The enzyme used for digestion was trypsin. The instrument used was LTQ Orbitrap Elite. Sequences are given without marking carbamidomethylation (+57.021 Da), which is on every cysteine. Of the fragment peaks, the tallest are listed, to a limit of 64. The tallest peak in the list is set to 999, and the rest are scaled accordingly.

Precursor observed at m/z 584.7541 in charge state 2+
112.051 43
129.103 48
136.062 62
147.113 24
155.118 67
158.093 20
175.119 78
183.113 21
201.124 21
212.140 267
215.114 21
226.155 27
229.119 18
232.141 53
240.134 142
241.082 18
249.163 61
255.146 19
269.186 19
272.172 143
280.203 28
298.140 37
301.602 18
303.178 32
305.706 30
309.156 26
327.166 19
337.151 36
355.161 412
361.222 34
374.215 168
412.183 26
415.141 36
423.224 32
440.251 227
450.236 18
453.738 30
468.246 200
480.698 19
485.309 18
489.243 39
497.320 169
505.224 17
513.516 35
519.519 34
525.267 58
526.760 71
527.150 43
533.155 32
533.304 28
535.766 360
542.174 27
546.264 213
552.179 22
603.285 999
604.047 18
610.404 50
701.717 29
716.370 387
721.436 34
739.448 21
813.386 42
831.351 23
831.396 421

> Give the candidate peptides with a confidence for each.
GS[Phospho]LDLGGDAAGR - high, 99%

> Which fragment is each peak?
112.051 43 none
129.103 48 none
136.062 62 none
147.113 24 none
155.118 67 none
158.093 20 y1-NH3
175.119 78 y1
183.113 21 none
201.124 21 internal LD-CO
212.140 267 none
215.114 21 y2-NH3
226.155 27 none
229.119 18 internal LD
232.141 53 y2
240.134 142 b3-H3PO4
241.082 18 none
249.163 61 none
255.146 19 none
269.186 19 none
272.172 143 none
280.203 28 none
298.140 37 none
301.602 18 none
303.178 32 y3
305.706 30 none
309.156 26 none
327.166 19 none
337.151 36 none
355.161 412 b4-H3PO4
361.222 34 none
374.215 168 y4
412.183 26 none
415.141 36 none
423.224 32 none
440.251 227 none
450.236 18 none
453.738 30 none
468.246 200 b5-H3PO4
480.698 19 none
485.309 18 none
489.243 39 y5
497.320 169 none
505.224 17 none
513.516 35 none
519.519 34 none
525.267 58 b6-H3PO4
526.760 71 none
527.150 43 none
533.155 32 none
533.304 28 none
535.766 360 precursor-H3PO4++
542.174 27 none
546.264 213 y6
552.179 22 none
603.285 999 y7
604.047 18 none
610.404 50 none
701.717 29 none
716.370 387 y8
721.436 34 none
739.448 21 none
813.386 42 y9-H2O
831.351 23 none
831.396 421 y9

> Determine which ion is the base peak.
The m/z 603.285 peak is y7, meaning the last 7 residues (GGDAAGR), charge 1+.

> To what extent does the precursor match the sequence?
With a calculated m/z of 584.7533, the error comes to +1.3 ppm.